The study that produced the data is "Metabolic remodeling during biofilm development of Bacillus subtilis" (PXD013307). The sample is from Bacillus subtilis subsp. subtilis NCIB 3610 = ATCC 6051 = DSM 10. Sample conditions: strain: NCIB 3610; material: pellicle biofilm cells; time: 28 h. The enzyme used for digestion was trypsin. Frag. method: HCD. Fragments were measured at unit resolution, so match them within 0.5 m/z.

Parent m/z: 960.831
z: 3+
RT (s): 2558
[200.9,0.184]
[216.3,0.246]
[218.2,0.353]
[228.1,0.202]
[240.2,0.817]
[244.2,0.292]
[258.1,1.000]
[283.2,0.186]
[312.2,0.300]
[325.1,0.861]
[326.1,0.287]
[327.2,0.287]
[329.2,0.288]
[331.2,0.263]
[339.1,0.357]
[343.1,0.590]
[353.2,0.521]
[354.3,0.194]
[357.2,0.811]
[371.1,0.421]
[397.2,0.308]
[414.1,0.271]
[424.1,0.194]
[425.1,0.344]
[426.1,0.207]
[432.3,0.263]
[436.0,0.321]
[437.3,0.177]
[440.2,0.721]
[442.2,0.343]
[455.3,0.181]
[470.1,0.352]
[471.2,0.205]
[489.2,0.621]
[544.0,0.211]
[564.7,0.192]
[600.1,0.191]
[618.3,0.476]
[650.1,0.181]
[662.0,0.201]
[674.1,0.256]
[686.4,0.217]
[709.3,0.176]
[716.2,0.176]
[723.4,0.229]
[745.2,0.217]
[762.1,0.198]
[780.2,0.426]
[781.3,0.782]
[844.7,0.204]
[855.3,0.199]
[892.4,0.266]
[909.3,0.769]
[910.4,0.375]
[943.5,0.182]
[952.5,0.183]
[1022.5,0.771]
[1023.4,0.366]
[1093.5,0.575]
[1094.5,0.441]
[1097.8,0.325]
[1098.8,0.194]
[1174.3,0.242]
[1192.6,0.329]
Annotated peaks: 218.2 y2 +AK | 331.2 y3 +I | 432.3 y4 +T | 489.2 y5 +G | 618.3 y6 +E | 781.3 y7 +Y | 909.3 y8 +Q | 455.3 y8^2+ | 1022.5 y9 +I | 1093.5 y10 +A | 1192.6 y11 +V | 258.1 b3 +IGS | 371.1 b4 +L | 470.1 b5 +V | 723.4 b13^2+ | 844.7 b15^2+ +QD | 414.1 y4-H2O | 892.4 y8-NH3 | 709.3 y13-H2O^2+ | 353.2 b4-H2O | 910.4 y8 iso1 | 1023.4 y9 iso1 | 1094.5 y10 iso1
Sequence: IGSLVSQC(cam)M(ox)KEPVQDVAIQYEGTIAK
Probability correct: 90%
Modified residues: carbamidomethylation on C8 and oxidation on M9; Formula: C124H206N32O42S2; Share of listed intensity explained: 44%; Bonds covered: 14 of 25; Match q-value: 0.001; Source protein: D-3-phosphoglycerate dehydrogenase (serA, P35136); Location: 332-357; Species: Bacillus subtilis; Order not shown by the fragments: I1-S3, S6-V13, Q14-D15, A25-K26